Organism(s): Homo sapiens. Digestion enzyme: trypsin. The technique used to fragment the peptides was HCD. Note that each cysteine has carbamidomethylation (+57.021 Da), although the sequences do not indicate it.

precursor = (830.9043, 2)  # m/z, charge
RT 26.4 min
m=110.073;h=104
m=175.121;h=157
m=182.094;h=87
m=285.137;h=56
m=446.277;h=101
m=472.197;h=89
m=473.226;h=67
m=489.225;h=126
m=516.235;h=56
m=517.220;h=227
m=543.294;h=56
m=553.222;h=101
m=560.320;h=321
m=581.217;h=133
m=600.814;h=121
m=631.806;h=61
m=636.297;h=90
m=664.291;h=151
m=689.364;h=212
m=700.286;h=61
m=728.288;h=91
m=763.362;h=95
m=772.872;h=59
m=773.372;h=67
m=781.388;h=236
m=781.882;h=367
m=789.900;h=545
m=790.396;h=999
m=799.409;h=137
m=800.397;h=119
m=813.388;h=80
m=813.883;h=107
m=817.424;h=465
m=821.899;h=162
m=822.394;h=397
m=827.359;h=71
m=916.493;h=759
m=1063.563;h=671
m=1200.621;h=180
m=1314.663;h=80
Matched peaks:
imm. H 110.073
y1 175.121
b2-H2O 182.094
HF internal 285.137
y4 446.277
y5-NH3 543.294
y5 560.320
b5-NH3 581.217
y10^2 600.814
y6 689.364
b6-NH3 728.288
y7-H2O 799.409
y7-NH3 800.397
y7 817.424
precursor-H2O^2 821.899
precursor-NH3^2 822.394
b7-NH3 827.359
y8 916.493
y9 1063.563
y10 1200.621
y11 1314.663
Peptide: QAM[+15.9949]NHFVQENGTLR
Confidence: secure, 99%
Other candidates: none close
Intensity explained: 56%; Bonds covered: 9 of 13; Protein match: Nectin-4 (NECTIN4, Q96NY8); Residues: 480-493; Organism: Homo sapiens; Order not shown by the fragments: Q1-M3, G11-L13